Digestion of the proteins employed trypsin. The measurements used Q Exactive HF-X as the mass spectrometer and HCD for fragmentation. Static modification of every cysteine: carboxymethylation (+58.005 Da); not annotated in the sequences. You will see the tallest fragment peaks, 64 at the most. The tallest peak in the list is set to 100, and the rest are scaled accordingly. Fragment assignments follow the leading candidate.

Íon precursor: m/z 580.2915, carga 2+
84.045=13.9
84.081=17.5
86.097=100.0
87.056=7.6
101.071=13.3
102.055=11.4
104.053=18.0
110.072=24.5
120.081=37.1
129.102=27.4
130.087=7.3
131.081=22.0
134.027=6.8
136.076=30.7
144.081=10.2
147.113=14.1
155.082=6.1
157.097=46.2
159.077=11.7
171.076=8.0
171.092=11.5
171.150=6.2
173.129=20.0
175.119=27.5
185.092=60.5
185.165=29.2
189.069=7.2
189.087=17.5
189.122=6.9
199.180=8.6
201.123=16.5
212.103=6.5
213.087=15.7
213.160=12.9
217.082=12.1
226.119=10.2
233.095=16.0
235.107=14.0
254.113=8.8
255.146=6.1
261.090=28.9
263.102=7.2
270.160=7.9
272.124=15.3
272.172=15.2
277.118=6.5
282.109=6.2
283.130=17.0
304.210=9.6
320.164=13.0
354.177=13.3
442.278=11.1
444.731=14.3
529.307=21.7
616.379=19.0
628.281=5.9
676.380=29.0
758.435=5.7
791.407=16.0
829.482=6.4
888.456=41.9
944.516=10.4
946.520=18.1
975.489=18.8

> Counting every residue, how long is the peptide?
11 amino acid residues.

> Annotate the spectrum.
86.097: immonium L/I
120.081: immonium F
157.097: a2
175.119: y1
185.092: b2
213.087: int PD
235.107: int FS
254.113: b3-18
255.146: y2-17
263.102: int DF
272.124: b3
272.172: y2
442.278: y4
444.731: y8^2
529.307: y5
676.380: y6
791.407: y7
888.456: y8
975.489: y9

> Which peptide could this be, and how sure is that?
SPSPDFSGIPR
Probability correct: 0.99